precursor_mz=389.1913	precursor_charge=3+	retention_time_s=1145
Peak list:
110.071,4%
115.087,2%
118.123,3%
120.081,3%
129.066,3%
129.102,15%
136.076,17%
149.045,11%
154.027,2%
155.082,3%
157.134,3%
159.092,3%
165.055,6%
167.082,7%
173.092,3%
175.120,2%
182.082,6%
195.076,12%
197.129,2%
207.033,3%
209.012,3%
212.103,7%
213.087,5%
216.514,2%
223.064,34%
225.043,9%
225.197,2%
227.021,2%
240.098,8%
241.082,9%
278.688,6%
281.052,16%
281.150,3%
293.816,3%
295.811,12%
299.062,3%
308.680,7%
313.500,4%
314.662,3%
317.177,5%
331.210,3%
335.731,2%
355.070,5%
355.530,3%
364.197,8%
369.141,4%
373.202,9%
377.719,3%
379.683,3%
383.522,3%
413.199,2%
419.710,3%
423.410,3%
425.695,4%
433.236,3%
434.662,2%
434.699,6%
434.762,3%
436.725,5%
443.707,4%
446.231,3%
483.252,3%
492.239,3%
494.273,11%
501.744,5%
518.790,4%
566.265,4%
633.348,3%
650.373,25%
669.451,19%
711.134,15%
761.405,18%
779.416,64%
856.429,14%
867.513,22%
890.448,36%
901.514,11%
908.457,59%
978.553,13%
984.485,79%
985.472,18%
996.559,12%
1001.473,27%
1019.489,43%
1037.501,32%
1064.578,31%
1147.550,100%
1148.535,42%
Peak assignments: 182.082 y1 | 281.150 y2 | 494.273 y4 | 650.373 y5 | 779.416 y6 | 908.457 y7 | 1037.501 y8 | 984.485 b8 | 633.348 y5-NH3 | 317.177 y5-NH3 2+ | 761.405 y6-H2O | 890.448 y7-H2O | 1019.489 y8-H2O | 240.098 b2-H2O | 241.082 b2-NH3 | 369.141 b3-H2O | 434.699 b7-NH3 2+ | 136.076 imm(Y)
Possible identities:
* QEEERGRVY | 0.99
Modified residues: none
Elemental formula: C48H76N16O18
Monoisotopic mass: 1164.5523 Da
Explained intensity: 41%
Bond coverage: 7 of 8
Species: Homo sapiens

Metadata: Sample from Homo sapiens. Experimental condition: material: primary tumor tissue (sigmoid colon); clinical group: colon adenocarcinoma; extract: HLA class I peptides (W6/32 immunoprecipitation). Keep in mind that nobody digested this sample with a protease before measuring it. The data come from Orbitrap Ascend.